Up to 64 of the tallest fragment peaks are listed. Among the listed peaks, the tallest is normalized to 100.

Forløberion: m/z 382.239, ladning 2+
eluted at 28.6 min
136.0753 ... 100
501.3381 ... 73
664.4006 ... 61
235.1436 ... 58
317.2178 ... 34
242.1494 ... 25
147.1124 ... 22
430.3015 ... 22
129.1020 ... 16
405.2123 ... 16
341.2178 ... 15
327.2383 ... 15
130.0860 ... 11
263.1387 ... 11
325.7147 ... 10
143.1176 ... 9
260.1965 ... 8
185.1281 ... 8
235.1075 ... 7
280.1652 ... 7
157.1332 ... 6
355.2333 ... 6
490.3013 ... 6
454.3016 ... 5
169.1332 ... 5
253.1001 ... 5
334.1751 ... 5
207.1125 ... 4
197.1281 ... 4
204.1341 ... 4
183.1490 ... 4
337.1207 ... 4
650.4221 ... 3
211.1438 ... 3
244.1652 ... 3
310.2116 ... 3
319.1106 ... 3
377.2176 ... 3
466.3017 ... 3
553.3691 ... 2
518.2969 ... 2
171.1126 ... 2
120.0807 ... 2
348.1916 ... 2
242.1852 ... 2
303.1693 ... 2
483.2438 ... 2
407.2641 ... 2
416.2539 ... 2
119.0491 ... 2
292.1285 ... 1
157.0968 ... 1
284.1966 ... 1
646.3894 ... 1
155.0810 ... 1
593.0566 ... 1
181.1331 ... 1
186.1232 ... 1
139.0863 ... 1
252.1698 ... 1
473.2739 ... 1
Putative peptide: VYAIGIK
Conf.: 99%
Chemical formula: C37H62N8O9
Monoisotopic mass: 762.4640 Da
Cleavages seen: 6 of 6
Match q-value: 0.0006
Protein match: Collagen alpha-6(VI) chain (COL6A6, A6NMZ7)
Species: Homo sapiens
Observed mass: 762.463 Da
Interpreted peaks:
- 147.1124: y1
- 260.1965: y2
- 317.2178: y3
- 430.3015: y4
- 501.3381: y5
- 664.4006: y6
- 263.1387: b2
- 334.1751: b3
- 129.1020: y1-18
- 130.0860: y1-17
- 242.1852: y2-18
- 235.1436: a2
- 143.1176: internal-IG-28
- 157.1332: internal-AI-28
- 171.1126: internal-IG
- 185.1281: internal-AI
- 207.1125: internal-YA-28
- 235.1075: internal-YA
- 242.1494: internal-AIG
- 284.1966: internal-IGI
- 348.1916: internal-YAI
- 355.2333: internal-AIGI
- 405.2123: internal-YAIG
- 136.0753: imm Y
Probable second peptide in the scan: LPVLPPK (2+, m/z 382.26): b2 211.1438, y2 244.1652, b3 310.2116, y3 341.2178, y4 454.3016, y5 553.3691, y6 650.4221

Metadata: Material from Homo sapiens was analysed. Experimental condition: material: right atrium biopsy; clinical group: mitral valve regurgitation; fraction: 11. Proteolytic enzyme: trypsin. Fragment spectra were generated by HCD and measured on Q Exactive.